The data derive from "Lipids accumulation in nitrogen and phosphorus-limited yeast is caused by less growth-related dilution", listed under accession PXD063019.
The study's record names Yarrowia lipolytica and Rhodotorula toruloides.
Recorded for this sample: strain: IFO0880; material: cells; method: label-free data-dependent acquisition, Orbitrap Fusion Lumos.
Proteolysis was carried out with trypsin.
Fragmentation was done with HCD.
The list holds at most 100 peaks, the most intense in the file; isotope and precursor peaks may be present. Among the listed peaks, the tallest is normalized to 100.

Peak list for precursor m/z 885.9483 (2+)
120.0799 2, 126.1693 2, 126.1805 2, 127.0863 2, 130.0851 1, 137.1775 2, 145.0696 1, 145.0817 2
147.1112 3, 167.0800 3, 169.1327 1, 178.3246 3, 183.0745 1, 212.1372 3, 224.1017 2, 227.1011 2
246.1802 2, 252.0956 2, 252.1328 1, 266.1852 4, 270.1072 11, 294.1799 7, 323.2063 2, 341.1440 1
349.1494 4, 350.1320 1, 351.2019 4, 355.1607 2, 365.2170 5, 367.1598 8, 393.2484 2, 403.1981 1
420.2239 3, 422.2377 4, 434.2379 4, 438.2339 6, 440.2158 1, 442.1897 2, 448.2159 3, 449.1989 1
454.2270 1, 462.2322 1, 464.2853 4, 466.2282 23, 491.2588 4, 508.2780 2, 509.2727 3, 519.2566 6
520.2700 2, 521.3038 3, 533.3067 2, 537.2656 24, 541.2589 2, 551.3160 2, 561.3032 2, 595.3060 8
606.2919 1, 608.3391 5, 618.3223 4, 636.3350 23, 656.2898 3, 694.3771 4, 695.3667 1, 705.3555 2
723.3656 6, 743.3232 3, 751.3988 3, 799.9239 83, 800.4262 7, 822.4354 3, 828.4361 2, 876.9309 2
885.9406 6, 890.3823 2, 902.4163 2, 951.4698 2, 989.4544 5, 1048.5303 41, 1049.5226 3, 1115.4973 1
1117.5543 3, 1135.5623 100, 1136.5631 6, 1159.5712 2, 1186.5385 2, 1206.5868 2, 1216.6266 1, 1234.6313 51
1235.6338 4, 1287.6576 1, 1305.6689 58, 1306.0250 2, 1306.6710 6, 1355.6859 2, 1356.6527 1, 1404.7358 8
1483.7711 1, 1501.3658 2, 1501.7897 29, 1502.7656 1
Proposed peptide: DGPPVAVSPEQVSDFVK
Confidence: 99%
Calculated mass: 1769.8836 Da
Share of listed intensity explained: 86%
Cleavages seen: 16 of 16
Assignments:
ion	m/z
F immonium	120.0799
y(1)-NH3	130.0851
y(1)	147.1112
internal PE	227.1011
y(2)	246.1802
b(3)-H2O	252.0956
internal GPP	252.1328
b(3)	270.1072
internal PPV	294.1799
b(4)-H2O	349.1494
internal SDF	350.1320
internal GPPV	351.2019
internal PEQ	355.1607
internal PPVA	365.2170
b(4)	367.1598
y(3)	393.2484
a(5)	438.2339
internal SPEQ	442.1897
b(5)-H2O	448.2159
internal PEQV	454.2270
internal PPVAV	464.2853
b(5)	466.2282
y(4)	508.2780
a(6)	509.2727
b(6)-H2O	519.2566
b(6)	537.2656
internal PEQVS	541.2589
internal PPVAVS	551.3160
y(5)	595.3060
a(7)	608.3391
b(7)-H2O	618.3223
b(7)	636.3350
internal PEQVSD	656.2898
y(6)	694.3771
a(8)	695.3667
b(8)-H2O	705.3555
b(8)	723.3656
y(14)²⁺	751.3988
y(15)²⁺	799.9239
y(15)²⁺+i	800.4262
y(7)	822.4354
y(16)²⁺	828.4361
y(8)	951.4698
y(9)	1048.5303
y(10)-H2O	1117.5543
y(10)	1135.5623
y(10)+i	1136.5631
b(12)-NH3	1159.5712
y(11)-H2O	1216.6266
y(11)	1234.6313
y(11)+i	1235.6338
y(12)-H2O	1287.6576
y(12)	1305.6689
y(12)+i	1306.6710
y(13)	1404.7358
y(14)-H2O	1483.7711
y(14)	1501.7897